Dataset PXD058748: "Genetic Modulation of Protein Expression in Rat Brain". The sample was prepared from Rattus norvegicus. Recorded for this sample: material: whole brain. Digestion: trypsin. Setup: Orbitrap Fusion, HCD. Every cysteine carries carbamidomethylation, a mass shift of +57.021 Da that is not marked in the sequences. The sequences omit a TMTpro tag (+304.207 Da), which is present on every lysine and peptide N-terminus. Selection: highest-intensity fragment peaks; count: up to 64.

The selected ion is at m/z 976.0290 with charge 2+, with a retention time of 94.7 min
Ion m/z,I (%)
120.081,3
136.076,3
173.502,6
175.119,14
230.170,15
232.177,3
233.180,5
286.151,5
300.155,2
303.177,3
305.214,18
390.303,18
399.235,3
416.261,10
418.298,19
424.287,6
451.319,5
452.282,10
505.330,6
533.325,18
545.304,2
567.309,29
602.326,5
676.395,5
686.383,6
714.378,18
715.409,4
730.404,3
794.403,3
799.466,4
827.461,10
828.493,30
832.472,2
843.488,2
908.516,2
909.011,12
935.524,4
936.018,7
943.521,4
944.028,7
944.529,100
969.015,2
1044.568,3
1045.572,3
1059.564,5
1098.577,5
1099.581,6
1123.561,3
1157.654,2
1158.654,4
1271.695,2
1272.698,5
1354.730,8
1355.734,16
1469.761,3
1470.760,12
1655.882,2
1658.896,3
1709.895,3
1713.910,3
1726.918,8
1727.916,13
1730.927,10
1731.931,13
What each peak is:
y1 175.119
y2 303.177
y3 416.261
y4 545.304
y5 602.326
y6 715.409
y7 828.493
y8 943.521
y9 1044.568
y10 1157.654
y11 1271.695
b1 418.298
b2 533.325
b4 794.403
b7 1123.561
y2-NH3 286.151
y3-NH3 399.235
y12-CH4SO 1354.730
y13-CH4SO 1469.761
b4-CH4SO 730.404
b5-CH4SO 843.488
b7-CH4SO 1059.564
a1 390.303
a2 505.330
p-CH4SO++ 944.028
internal-LGE 300.155
whole tag 305.214
y9 iso1 1045.572
Possible sequences: {"IDM[+15.9949]NLTDLLGELQR": "99%"}
Modifications: oxidation on M3
Molecular formula: C77[13C]7H144N20[15N]2O28S
Calculated monoisotopic mass: 1950.0417 Da
Bonds covered: 13 of 13
Stretches of unproven order: none